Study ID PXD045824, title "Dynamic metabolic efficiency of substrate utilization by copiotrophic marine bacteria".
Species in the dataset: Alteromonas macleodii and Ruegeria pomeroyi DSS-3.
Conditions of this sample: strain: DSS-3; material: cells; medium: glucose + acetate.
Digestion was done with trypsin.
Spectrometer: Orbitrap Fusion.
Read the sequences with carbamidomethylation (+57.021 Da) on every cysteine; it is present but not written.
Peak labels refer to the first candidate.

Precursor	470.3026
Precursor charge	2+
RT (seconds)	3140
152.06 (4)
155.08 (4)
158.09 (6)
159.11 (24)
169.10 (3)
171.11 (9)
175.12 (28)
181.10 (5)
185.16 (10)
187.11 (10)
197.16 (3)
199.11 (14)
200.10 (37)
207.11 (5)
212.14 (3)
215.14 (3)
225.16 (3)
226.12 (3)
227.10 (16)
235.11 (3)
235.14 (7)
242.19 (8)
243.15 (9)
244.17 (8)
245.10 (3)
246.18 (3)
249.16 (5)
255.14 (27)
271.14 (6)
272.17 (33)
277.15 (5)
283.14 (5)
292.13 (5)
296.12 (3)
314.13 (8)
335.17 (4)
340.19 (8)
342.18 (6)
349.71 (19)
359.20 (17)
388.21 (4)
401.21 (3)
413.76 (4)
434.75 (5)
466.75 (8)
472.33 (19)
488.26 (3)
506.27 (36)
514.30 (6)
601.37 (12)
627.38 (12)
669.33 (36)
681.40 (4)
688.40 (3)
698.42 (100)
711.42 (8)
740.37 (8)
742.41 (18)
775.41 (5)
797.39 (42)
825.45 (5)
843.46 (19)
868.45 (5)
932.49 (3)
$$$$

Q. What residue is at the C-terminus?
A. Arginine, symbol R.

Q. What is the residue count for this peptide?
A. 8 residues.

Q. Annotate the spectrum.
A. 698.42 [y6]; 175.12 [y1]; 472.33 [y4]; 349.71 [y6^2]; 601.37 [y5]; 340.19 [internal PEL]; 242.19 [b2]; 158.09 [y1-NH3]; 413.76 [y7^2]; 681.40 [y6-NH3]; 225.16 [b2-NH3]

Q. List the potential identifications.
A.
1) LKPELLAR [99%]
Likely interfering peptide: AAGAYFSPR (2+), giving 200.10 [b3]; 271.14 [b4]; 272.17 [y2]; 359.20 [y3]; 506.27 [y4]; 669.33 [y5]; 740.37 [y6]; 797.39 [y7]